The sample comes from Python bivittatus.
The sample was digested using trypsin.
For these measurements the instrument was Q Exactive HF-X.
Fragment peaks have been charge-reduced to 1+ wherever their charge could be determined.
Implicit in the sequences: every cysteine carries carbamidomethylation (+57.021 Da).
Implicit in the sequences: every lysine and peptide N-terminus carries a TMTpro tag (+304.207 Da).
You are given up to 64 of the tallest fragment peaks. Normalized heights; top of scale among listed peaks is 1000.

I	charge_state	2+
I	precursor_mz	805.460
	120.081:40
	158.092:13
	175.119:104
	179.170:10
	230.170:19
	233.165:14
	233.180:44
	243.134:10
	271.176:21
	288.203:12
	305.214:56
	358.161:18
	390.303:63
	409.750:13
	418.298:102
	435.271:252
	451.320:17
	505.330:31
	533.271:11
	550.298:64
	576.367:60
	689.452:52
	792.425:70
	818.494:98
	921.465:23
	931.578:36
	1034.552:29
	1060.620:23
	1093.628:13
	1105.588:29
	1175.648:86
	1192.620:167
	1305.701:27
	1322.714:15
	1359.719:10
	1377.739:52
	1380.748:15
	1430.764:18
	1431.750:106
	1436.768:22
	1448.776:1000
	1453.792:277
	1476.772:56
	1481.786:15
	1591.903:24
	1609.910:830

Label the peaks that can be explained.
y1 = 175.119, y2 = 288.203, y3 = 435.271, y4 = 550.298, y6 = 792.425, y7 = 921.465, y8 = 1034.552, y9 = 1105.588, y10 = 1192.620, b1 = 418.298, b2 = 505.330, b3 = 576.367, b4 = 689.452, b5 = 818.494, b6 = 931.578, b7 = 1060.620, b8 = 1175.648, b9 = 1322.714, y1-NH3 = 158.092, y2-NH3 = 271.176, y4-NH3 = 533.271, a1 = 390.303, prec = 1609.910, LED internal = 358.161, imm F = 120.081, whole tag = 305.214

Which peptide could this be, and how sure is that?
ISAIELEDFIR
How sure: firm